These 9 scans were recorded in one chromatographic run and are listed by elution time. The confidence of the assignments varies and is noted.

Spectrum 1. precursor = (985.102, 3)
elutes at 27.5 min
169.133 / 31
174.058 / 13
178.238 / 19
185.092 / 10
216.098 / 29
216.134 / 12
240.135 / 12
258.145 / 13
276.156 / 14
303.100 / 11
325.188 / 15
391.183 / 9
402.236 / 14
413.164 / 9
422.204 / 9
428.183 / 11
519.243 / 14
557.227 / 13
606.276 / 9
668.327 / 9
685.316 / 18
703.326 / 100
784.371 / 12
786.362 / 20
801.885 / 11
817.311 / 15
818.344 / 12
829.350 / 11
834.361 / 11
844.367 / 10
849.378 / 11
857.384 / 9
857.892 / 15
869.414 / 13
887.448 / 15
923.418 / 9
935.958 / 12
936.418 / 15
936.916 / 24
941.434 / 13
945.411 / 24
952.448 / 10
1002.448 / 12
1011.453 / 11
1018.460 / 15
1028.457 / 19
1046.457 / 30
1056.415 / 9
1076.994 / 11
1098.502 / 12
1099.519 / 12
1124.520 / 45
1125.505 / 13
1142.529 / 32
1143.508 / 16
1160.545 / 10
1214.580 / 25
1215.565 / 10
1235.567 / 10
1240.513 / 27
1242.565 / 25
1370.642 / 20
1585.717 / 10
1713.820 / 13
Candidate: (+42.01)-MEEGGRDKTPVQSQQPSATT(+79.97)PSGADEK
Estimated confidence: strong, 90%
Modified residues: acetylation on the N-terminus and phosphorylation on T20
Intensity explained: 59%
Backbone bonds with an ion: 16 of 26
Neutral mass: 2952.284 Da
Explained peaks:
174.058 b1
185.092 int PS
216.098 int QS
258.145 y2-H2O
276.156 y2
303.100 b2
325.188 int PVQ
391.183 y3
519.243 y5
606.276 y6
685.316 y7-H2O
703.326 y7
784.371 b14-H2O^2
786.362 y8-H3PO4
817.311 b7
857.384 b15^2
857.892 b15^2 iso1
945.411 b8
952.448 precursor-H3PO4^3
1018.460 a9
1028.457 b9-H2O
1046.457 b9
1056.415 y10
1076.994 b20-H3PO4^2
1125.505 b10-H2O
1142.529 y12-H3PO4
1143.508 b10
1214.580 a11
1240.513 y12
1242.565 b11
1370.642 b12
1585.717 b14
1713.820 b15

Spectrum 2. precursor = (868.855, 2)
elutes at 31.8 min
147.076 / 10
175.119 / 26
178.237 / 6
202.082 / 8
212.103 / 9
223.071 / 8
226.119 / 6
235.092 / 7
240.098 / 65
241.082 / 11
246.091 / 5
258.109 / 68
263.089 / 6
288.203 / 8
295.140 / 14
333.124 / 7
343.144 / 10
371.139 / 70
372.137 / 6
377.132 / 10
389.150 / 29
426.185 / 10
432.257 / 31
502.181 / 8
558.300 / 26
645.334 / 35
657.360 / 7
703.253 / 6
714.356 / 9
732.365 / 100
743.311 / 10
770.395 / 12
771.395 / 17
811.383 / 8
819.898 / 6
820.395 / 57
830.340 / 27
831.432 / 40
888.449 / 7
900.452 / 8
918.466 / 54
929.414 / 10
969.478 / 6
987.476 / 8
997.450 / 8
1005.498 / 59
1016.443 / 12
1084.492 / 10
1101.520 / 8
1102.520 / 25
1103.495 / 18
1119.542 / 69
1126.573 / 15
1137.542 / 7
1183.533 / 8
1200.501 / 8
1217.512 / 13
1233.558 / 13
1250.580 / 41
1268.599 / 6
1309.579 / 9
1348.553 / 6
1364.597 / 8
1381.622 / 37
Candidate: EQMMNSSVSSGS(+79.97)GSLR
Estimated confidence: strong, 90%
Other contenders: EQMMNSSVSS(+79.97)GSGSLR - very weak, 5%
Too few site-determining ions to place the modification firmly.
Modified residues: phosphorylation on S12
Intensity explained: 72%
Backbone bonds with an ion: 10 of 15
Neutral mass: 1735.695 Da
Explained peaks, taking the likeliest candidate:
175.119 y1
202.082 int NS
235.092 int MM-CO
240.098 b2-H2O
241.082 b2-NH3
246.091 int MN
258.109 b2
263.089 int MM
288.203 y2
333.124 int MNS
371.139 b3-H2O
377.132 int MMN
389.150 b3
432.257 y4
502.181 b4-H2O
558.300 y6-H3PO4
645.334 y7-H3PO4
703.253 b6-H2O
732.365 y8-H3PO4
743.311 y7
830.340 y8
831.432 y9-H3PO4
918.466 y10-H3PO4
929.414 y9
1005.498 y11-H3PO4
1016.443 y10
1119.542 y12-H3PO4
1200.501 y12-NH3
1217.512 y12
1250.580 y13-H3PO4
1348.553 y13
1381.622 y14-H3PO4

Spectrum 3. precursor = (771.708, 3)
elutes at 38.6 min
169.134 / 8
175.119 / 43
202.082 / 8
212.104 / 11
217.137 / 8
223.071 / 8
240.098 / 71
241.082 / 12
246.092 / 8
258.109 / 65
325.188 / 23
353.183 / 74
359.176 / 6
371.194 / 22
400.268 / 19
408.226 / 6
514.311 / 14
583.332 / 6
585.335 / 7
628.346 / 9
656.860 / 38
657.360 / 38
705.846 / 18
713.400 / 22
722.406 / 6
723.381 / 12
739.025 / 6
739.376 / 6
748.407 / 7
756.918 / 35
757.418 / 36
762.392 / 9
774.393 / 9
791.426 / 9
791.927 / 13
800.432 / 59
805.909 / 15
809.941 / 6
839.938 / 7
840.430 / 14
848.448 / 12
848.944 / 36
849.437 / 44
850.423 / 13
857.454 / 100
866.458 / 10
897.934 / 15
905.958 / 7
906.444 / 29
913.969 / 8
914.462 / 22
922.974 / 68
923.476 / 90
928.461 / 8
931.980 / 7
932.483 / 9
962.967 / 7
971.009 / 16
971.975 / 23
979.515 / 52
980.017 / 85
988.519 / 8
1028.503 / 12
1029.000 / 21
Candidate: EQLMNSSLGSGTASLRS(+79.97)NPKR
Estimated confidence: moderate, 65%
Other contenders: EQLMNSSLGS(+79.97)GTASLRSNPKR - very weak, 20%; EQLMNSSLGSGTAS(+79.97)LRSNPKR - very weak, 10%; EQLMNSSLGSGT(+79.97)ASLRSNPKR - very weak, 5%
Too few site-determining ions to place the modification firmly.
Neutral mass: 2312.102 Da
Explained peaks, taking the likeliest candidate:
175.119 y1
202.082 int NS
212.104 int NP
240.098 b2-H2O
241.082 b2-NH3
246.092 int MN
258.109 b2
353.183 b3-H2O
359.176 int LMN
371.194 b3
400.268 y3
514.311 y4
583.332 y5-H3PO4
628.346 y12-H3PO4^2
656.860 y13-H3PO4^2
657.360 y13-H3PO4^2 iso1
705.846 y13^2
713.400 y14-H3PO4^2
756.918 y15-H3PO4^2
757.418 y15-H3PO4^2 iso1
762.392 y14^2
800.432 y16-H3PO4^2
805.909 y15^2
840.430 y16-H2O^2
857.454 y17-H3PO4^2
897.934 y17-NH3^2
906.444 y17^2
922.974 y18-H3PO4^2
923.476 y18-H3PO4^2 iso1
932.483 y7-H2O
962.967 y18-H2O^2
971.975 y18^2
979.515 y19-H3PO4^2
980.017 y19-H3PO4^2 iso1
1028.503 y19^2
1029.000 y19^2 iso1

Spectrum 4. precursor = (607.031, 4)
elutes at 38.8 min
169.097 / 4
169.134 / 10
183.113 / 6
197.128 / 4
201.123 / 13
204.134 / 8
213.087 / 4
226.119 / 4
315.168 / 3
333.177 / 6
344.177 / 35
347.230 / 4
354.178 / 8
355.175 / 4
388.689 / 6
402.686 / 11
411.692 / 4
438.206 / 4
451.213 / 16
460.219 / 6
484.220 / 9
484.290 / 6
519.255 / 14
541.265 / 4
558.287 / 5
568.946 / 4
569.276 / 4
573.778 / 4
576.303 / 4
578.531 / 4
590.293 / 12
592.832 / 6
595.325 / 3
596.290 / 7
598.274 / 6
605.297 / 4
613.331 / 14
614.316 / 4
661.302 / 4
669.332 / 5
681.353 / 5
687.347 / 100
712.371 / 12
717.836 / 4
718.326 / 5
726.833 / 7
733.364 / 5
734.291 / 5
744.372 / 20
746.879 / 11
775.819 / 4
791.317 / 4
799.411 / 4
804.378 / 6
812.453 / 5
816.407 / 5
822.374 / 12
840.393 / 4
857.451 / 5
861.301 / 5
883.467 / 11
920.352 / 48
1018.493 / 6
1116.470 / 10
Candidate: EVDKNLKESS(+79.97)DENLMEHSLK
Estimated confidence: weak, 45%
Other contenders: EVDKNLKES(+79.97)SDENLMEHSLK - weak, 45%
Too few site-determining ions to place the modification firmly.
Neutral mass: 2424.095 Da
Explained peaks, taking the likeliest candidate:
201.123 a2
347.230 y3
484.290 y4
595.325 y5-H2O
613.331 y5
681.353 b6-H2O
744.372 y6
775.819 b13-H2O^2
791.317 y13-NH3^2
857.451 y7

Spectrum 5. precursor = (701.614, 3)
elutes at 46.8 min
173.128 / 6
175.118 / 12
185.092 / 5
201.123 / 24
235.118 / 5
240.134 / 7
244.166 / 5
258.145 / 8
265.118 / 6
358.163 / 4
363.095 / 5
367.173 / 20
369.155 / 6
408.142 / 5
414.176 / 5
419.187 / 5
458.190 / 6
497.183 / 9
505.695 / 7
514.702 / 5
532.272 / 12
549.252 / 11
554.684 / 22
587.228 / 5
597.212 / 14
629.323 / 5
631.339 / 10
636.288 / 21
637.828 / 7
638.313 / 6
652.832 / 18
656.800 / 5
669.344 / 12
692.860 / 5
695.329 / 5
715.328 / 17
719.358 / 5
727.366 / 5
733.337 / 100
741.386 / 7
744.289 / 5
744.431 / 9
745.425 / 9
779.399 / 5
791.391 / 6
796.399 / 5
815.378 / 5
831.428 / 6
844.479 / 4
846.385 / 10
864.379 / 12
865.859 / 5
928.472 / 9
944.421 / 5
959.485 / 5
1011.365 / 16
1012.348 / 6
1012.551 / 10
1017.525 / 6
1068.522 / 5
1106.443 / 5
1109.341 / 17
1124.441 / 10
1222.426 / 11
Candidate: QSS(+79.97)FPHC(+57.02)SDLMPSGSEEK
Estimated confidence: very weak, 35%
Other contenders: QSSFPHC(+57.02)S(+79.97)DLMPSGSEEK - very weak, 30%; QS(+79.97)SFPHC(+57.02)SDLMPSGSEEK - very weak, 25%
Too few site-determining ions to place the modification firmly.
Neutral mass: 2101.820 Da
Explained peaks, taking the likeliest candidate:
258.145 y2-H2O
358.163 y7-H2O^2
363.095 int C(+57.02)SD
367.173 y7^2
458.190 int PSGSE
514.702 b9-H3PO4^2
549.252 y5
554.684 b9-H2O^2
587.228 int PSGSEE
597.212 int PHC(+57.02)SD
636.288 y6
715.328 y7-H2O
733.337 y7
864.379 y8
1109.341 b9-NH3
1222.426 b10-NH3

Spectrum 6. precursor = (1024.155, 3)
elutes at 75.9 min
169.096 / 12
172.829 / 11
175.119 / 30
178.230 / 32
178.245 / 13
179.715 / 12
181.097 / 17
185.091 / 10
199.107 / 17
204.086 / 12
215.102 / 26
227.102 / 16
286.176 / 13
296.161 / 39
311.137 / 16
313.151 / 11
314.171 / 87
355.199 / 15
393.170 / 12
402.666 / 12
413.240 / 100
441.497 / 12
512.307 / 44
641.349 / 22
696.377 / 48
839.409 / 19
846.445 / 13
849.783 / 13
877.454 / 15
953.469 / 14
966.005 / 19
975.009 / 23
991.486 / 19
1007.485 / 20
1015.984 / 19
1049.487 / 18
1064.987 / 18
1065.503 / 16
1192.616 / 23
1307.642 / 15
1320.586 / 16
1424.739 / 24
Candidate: (+42.01)-ATVVVEATEPEPSGSIGNPAASTS(+79.97)PSLSHR
Estimated confidence: moderate, 65%
Other contenders: (+42.01)-ATVVVEATEPEPSGSIGNPAAS(+79.97)TSPSLSHR - very weak, 15%; (+42.01)-ATVVVEATEPEPSGSIGNPAAST(+79.97)SPSLSHR - very weak, 10%
Too few site-determining ions to place the modification firmly.
Neutral mass: 3069.443 Da
Explained peaks, taking the likeliest candidate:
169.096 int PA
175.119 y1
185.091 int PS
199.107 int EP-CO
215.102 b2
227.102 int EP
286.176 a3
296.161 b3-H2O
314.171 b3
413.240 b4
512.307 b5
641.349 b6
696.377 y6
991.486 precursor-H3PO4^3
1064.987 y21^2
1192.616 y12-H3PO4

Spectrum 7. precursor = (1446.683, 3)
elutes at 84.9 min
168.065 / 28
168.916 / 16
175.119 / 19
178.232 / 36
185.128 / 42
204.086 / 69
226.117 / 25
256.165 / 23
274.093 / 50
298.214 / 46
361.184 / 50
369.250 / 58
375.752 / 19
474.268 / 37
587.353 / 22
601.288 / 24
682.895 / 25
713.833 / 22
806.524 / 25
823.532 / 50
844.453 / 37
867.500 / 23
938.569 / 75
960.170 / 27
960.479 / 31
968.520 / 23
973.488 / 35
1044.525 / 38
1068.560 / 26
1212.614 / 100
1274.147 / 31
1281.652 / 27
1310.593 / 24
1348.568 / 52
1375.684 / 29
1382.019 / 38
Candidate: IALALNKVDGPDVALKDSDQVAQS(+79.97)DGEES(+79.97)PAAEEQLLGER
Estimated confidence: strong, 85%
Other contenders: IALALNKVDGPDVALKDS(+79.97)DQVAQSDGEES(+79.97)PAAEEQLLGER - very weak, 5%
Too few site-determining ions to place the modification firmly.
Modified residues: phosphorylation on S24 and phosphorylation on S29
Intensity explained: 56%
Backbone bonds with an ion: 15 of 39
Neutral mass: 4337.027 Da
Explained peaks, taking the likeliest candidate:
175.119 y1
185.128 b2
256.165 int ALA
298.214 b3
361.184 y3
369.250 b4
474.268 y4
587.353 y5
806.524 b8-NH3
823.532 b8
844.453 y7
867.500 b17^2
938.569 b9
968.520 b19^2
973.488 y8
1044.525 y9
1212.614 y11
1281.652 y12-H3PO4

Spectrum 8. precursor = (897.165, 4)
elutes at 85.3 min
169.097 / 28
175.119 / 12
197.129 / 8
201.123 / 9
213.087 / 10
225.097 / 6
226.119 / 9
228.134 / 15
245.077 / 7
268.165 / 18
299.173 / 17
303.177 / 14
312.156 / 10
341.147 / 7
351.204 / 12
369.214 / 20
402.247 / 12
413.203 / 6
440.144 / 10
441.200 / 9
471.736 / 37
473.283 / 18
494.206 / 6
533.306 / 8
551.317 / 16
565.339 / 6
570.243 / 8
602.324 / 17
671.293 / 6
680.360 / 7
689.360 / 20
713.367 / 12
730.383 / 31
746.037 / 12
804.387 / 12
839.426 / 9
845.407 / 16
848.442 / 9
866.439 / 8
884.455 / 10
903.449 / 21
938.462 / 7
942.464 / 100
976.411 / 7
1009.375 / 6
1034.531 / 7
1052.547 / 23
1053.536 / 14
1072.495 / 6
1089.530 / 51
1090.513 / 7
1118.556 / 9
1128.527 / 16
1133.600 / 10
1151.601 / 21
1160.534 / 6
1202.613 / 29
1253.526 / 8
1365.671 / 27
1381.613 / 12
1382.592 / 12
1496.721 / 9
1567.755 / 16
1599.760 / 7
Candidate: GPSPLVTMTPAVPAVT(+79.97)PVDEESSDGEPDQEAVQR
Estimated confidence: moderate, 65%
Other contenders: GPSPLVTMTPAVPAVTPVDEES(+79.97)SDGEPDQEAVQR - very weak, 15%; GPSPLVTMTPAVPAVTPVDEESS(+79.97)DGEPDQEAVQR - very weak, 10%
Too few site-determining ions to place the modification firmly.
Neutral mass: 3584.631 Da
Explained peaks, taking the likeliest candidate:
169.097 int PA
175.119 y1
197.129 int VP
201.123 int VT
213.087 int PD
228.134 int VQ
245.077 int DE
268.165 int PAV
299.173 int AVQ
303.177 y2
312.156 int PVD
341.147 int PDQ
369.214 int TPAV
402.247 y3
441.200 int PVDE
471.736 y8^2
473.283 y4
533.306 b6-H2O
551.317 b6
570.243 int PVDEE
602.324 y5
713.367 y6-NH3
730.383 y6
845.407 y7
866.439 b9-H2O
884.455 b9
942.464 y8
1034.531 b11-H2O
1052.547 b11
1128.527 y10
1133.600 b12-H2O
1151.601 b12

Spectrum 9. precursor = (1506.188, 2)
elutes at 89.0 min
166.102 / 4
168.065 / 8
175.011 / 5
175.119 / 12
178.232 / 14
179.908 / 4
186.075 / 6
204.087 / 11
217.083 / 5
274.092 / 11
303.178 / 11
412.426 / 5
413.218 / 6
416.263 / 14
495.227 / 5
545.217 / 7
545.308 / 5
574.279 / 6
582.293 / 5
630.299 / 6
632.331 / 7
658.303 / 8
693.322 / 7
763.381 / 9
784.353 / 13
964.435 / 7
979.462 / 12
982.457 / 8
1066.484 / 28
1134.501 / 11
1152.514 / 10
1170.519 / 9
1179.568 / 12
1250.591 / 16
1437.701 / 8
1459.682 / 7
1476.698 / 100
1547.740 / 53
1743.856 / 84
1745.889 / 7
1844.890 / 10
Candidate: AEAESGLGS(+79.97)PTSTPVAPEALSSEMSELGAR
Estimated confidence: moderate, 80%
Other contenders: AEAESGLGSPTS(+79.97)TPVAPEALSSEMSELGAR - very weak, 5%; AEAESGLGSPTST(+79.97)PVAPEALSSEMSELGAR - very weak, 5%; AEAESGLGSPT(+79.97)STPVAPEALSSEMSELGAR - very weak, 5%
Too few site-determining ions to place the modification firmly.
Neutral mass: 3010.361 Da
Explained peaks, taking the likeliest candidate:
175.119 y1
217.083 int ES
303.178 y3
416.263 y4
545.217 b6
545.308 y5
632.331 y6
658.303 b7
763.381 y7
784.353 b9-H3PO4
979.462 y9
982.457 b11-H3PO4
1066.484 y10
1170.519 b13-H3PO4
1179.568 y11
1250.591 y12
1437.701 b16-H3PO4
1459.682 y14-NH3
1476.698 y14
1547.740 y15
1743.856 y17
1844.890 y18

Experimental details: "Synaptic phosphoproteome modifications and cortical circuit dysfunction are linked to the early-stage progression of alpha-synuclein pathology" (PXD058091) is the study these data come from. Organism of origin: Mus musculus. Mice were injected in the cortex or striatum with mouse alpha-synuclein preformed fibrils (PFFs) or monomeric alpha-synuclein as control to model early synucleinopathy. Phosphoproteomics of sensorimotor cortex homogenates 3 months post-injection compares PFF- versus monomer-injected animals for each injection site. Sample conditions: strain: C57; material: sensorimotor cortex homogenate; treatment: monomeric alpha-synuclein (control); time: 3 months post-injection; extract: phosphopeptide enrichment (PolyMAC). Proteolysis was carried out with trypsin. The peptide ions were fragmented by HCD; the mass spectrometer was Orbitrap Fusion Lumos.